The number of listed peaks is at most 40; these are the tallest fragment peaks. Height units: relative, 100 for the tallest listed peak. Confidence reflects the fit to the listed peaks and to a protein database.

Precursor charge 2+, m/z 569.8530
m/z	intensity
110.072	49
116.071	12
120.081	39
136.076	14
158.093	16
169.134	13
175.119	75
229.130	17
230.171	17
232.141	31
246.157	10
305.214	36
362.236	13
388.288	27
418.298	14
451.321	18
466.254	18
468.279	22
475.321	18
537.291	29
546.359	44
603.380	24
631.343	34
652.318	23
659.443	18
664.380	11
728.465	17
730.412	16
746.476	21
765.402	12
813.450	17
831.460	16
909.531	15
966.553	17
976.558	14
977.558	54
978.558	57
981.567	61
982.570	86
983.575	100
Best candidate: (+304.21)-GIAISFAR
ID confidence: very high, 99%
Calculated mass: 1137.6831 Da
Precursor mass error: +7.3 ppm
Share of listed intensity explained: 29%
Source protein: Peroxisomal bifunctional enzyme (Ehhadh, Q9DBM2)
Residues: 309-316
Protein's organism: Mus musculus
Neutral mass: 1137.691 Da
Order not fixed by the main ion series: none
Annotated peaks: 120.08 immonium F | 158.09 y1-NH3 | 175.12 y1 | 229.13 y2-NH3 | 246.16 y2 | 305.21 intact tag | 362.24 b1 | 475.32 b2 | 546.36 b3 | 659.44 b4 | 664.38 y6 | 728.47 b5-H2O | 746.48 b5

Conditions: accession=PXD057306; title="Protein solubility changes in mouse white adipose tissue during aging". The sample originates from Mus musculus. The sample: run type: fraction series; material: white adipose tissue; fraction: basic pH reverse phase fraction 40. The peptides result from digestion with trypsin. The instrument was Q Exactive HF, and the fragmentation method was HCD.